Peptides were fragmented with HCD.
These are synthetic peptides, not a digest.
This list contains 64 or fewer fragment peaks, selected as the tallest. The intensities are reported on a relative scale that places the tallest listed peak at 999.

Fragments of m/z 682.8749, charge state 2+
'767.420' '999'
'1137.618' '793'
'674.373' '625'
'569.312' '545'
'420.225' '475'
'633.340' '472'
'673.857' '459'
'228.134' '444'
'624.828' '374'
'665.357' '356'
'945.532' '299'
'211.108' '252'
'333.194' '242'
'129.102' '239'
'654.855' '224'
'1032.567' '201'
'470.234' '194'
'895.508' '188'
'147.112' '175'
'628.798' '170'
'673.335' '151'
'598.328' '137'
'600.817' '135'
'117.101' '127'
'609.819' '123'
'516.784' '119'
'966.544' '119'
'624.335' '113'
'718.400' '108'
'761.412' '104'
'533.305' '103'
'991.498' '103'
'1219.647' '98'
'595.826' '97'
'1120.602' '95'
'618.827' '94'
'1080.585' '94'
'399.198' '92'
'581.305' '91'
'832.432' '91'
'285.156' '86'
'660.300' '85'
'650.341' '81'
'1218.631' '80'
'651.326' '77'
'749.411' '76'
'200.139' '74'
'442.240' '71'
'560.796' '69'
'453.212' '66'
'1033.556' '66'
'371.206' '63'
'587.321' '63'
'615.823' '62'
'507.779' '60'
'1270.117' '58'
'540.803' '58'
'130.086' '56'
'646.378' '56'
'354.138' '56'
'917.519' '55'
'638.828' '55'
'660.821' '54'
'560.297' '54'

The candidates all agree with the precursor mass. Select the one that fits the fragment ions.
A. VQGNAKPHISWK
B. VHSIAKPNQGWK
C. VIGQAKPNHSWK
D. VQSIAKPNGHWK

Which one? A, VQGNAKPHISWK. The b and y ion matches total 23 for A, 7 for B, 9 for C and 11 for D.

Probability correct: 99%
Peak identities: 767.420: y6 | 1137.618: y10 | 674.373: precursor-NH3++ | 569.312: y10++ | 420.225: y3 | 633.340: y11++ | 673.857: precursor-H2O++ | 228.134: b2 | 624.828: y11-NH3++ | 945.532: b9 | 211.108: b2-NH3 | 333.194: y2 | 129.102: y1-H2O | 1032.567: b10 | 470.234: b5 | 895.508: y7 | 147.112: y1 | 598.328: b6 | 600.817: b11-H2O++ | 609.819: b11++ | 516.784: b10++ | 966.544: y8 | 624.335: y11-H2O++ | 533.305: y4 | 1120.602: y10-NH3 | 1080.585: y9 | 399.198: b4 | 581.305: b6-NH3 | 832.432: b8 | 285.156: b3 | 1218.631: b11 | 749.411: y6-H2O | 200.139: a2 | 442.240: a5 | 560.796: y10-NH3++ | 453.212: b5-NH3 | 371.206: a4 | 507.779: b10-H2O++ | 540.803: y9++ | 130.086: y1-NH3 | 560.297: y10-H2O++